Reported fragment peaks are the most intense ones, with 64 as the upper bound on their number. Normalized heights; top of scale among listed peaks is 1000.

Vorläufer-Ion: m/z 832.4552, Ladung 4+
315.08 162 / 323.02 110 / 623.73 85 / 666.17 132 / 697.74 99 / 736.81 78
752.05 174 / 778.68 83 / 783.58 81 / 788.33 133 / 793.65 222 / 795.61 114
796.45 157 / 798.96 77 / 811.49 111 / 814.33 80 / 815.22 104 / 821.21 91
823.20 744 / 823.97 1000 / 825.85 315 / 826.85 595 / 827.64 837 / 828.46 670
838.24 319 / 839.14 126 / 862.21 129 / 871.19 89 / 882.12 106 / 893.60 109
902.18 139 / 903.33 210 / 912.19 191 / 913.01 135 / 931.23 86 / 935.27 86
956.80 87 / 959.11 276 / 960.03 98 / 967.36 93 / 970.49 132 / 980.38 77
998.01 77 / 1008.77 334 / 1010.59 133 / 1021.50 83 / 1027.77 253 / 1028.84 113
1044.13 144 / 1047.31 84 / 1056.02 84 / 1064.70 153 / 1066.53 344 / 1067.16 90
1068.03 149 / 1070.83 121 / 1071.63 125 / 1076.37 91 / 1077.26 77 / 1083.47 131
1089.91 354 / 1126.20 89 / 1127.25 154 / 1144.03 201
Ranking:
1. GWGQSIIIGVAAAGEEISTRPFQLVTGRVWK [low, 40%]
Precursor neutral mass: 3325.792 Da
Fragment matches:
y16++ 959.11
z18++ 1044.13

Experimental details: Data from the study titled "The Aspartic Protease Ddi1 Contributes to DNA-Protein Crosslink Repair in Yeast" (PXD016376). The sample analysed here came from Saccharomyces cerevisiae. Recorded for this sample: material: chromatin fraction. The sample was digested using trypsin. For these measurements the instrument was Orbitrap Fusion and fragmentation was done by EThcD. Fragment m/z values are accurate only to about 0.5.